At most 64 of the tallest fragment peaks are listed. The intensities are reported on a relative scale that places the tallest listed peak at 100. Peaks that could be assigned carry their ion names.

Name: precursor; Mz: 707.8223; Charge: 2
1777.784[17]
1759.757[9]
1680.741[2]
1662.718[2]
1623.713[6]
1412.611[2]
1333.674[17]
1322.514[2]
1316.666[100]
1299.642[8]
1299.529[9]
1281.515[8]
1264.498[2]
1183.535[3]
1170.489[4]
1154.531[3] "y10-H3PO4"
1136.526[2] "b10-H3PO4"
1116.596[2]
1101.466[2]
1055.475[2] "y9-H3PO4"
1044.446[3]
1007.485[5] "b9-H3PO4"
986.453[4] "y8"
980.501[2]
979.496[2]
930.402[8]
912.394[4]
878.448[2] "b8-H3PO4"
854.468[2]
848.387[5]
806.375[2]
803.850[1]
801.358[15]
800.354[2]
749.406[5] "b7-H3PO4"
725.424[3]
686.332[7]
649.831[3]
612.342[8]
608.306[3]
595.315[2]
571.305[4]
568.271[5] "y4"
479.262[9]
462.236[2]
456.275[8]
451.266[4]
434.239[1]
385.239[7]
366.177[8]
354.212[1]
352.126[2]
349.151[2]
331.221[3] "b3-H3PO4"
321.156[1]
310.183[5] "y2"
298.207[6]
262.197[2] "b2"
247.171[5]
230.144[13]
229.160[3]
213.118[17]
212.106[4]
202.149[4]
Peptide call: R(+6)VS(ph)FGVDEEER(+6) - highly likely, 90%
Cleavages seen: 4 of 10 | Measured neutral mass: 1413.630 Da | Order not shown by the fragments: R1-V2, F4-D7, E10-R11

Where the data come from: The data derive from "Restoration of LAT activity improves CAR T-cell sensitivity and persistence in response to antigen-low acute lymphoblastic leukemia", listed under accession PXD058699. Material from Homo sapiens was analysed. Enzyme used for proteolysis: trypsin. The mass spectrometer used for acquisition was Q Exactive HF-X. These are deconvoluted peaks, so an ion of higher charge, the precursor included, can appear at its 1+ m/z.